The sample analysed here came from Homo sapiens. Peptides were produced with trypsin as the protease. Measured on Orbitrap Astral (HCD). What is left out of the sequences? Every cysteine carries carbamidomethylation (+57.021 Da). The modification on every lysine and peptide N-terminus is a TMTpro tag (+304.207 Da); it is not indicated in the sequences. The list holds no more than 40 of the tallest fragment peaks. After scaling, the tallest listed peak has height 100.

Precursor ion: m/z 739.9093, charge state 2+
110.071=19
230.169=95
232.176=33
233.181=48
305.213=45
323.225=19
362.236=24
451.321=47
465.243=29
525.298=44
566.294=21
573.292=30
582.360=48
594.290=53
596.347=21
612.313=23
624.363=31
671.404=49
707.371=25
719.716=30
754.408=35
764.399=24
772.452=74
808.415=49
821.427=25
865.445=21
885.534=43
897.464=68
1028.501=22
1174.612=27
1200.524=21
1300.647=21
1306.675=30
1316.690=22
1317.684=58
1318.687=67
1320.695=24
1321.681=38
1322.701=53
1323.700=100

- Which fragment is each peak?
  305.213 is cleaved tag, 451.321 is y1, 465.243 is b1, 566.294 is a2, 594.290 is b2, 671.404 is y3, 707.371 is b3, 772.452 is y4, 808.415 is b4, 865.445 is b5, 885.534 is y5, 1028.501 is b6

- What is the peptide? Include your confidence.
  * CELTGYK (confidence 0.99)

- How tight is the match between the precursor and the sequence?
  Referenced to the computed m/z of 739.9121, the error is -3.7 ppm.